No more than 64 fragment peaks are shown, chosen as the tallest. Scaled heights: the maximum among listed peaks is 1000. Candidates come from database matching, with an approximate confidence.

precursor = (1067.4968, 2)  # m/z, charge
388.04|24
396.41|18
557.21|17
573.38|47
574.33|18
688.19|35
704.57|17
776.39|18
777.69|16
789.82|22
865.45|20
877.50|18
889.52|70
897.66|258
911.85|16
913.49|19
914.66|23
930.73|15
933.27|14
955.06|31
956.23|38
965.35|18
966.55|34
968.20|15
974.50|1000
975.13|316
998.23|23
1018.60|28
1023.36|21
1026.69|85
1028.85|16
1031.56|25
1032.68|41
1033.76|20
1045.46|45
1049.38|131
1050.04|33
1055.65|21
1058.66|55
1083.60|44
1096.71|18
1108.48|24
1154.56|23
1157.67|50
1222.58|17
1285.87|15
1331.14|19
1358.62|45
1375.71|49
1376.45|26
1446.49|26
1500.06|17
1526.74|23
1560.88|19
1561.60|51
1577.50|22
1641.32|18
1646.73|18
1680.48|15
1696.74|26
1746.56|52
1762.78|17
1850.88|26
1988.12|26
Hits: unknown
Neutral mass: 2132.979 Da

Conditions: The sample was sourced from Homo sapiens. Sample details: strain: BT474; material: isolated integrin-associated adhesion complexes. The mass spectrometer used for acquisition was LTQ FT. Fragment masses are of low resolution, good to about 0.5 m/z.